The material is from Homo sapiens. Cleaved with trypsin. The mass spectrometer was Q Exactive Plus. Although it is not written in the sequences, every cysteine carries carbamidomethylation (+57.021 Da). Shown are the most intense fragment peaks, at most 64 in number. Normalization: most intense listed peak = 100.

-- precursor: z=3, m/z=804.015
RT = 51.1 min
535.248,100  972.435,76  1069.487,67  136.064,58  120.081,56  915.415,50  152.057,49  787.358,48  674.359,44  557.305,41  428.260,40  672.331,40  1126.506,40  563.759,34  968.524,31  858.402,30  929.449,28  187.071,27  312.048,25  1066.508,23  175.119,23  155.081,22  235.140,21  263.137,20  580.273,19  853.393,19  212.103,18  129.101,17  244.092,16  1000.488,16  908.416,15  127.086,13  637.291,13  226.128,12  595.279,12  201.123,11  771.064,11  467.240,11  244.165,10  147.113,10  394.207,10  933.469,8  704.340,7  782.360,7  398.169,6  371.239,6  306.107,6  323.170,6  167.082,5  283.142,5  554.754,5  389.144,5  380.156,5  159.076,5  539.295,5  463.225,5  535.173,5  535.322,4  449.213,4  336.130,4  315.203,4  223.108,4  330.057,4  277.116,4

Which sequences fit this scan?
VYFQS(+79.97)PPGAAGEGPGGADDEGPVR
Conf.: secure, 99%
Could also be: -

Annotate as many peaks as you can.
y_1 175.119, y_3 371.239, y_4 428.260, y_5 557.305, y_6 672.331, y_7 787.358, y_8 858.402, y_9 915.415, y_10 972.435, y_11 1069.487, y_11 2+ 535.248, y_12 1126.506, y_12 2+ 563.759, y_19 2+ 853.393, b_2 263.137, y_5-H2O 539.295, y_9-H2O 2+ 449.213, y_12-H2O 2+ 554.754, b_6-H3PO4 704.340, b_9-H3PO4 929.449, b_10-H3PO4 1000.488, a_2 235.140, int. PG-CO 127.086, int. PG 155.081, int. GE-CO 159.076, int. GE 187.071, int. GPG 212.103, int. GEG 244.092, int. PPGA 323.170, int. PPGAA 394.207, int. PGGAD 398.169, imm. F 120.081

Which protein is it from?
Protein phosphatase 1 regulatory subunit 14B (PPP1R14B, Q96C90), residues 28 to 51.

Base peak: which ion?
The signal at m/z 535.248 is annotated y_11 2+: the last 11 residues (PGGADDEGPVR), charge 2+.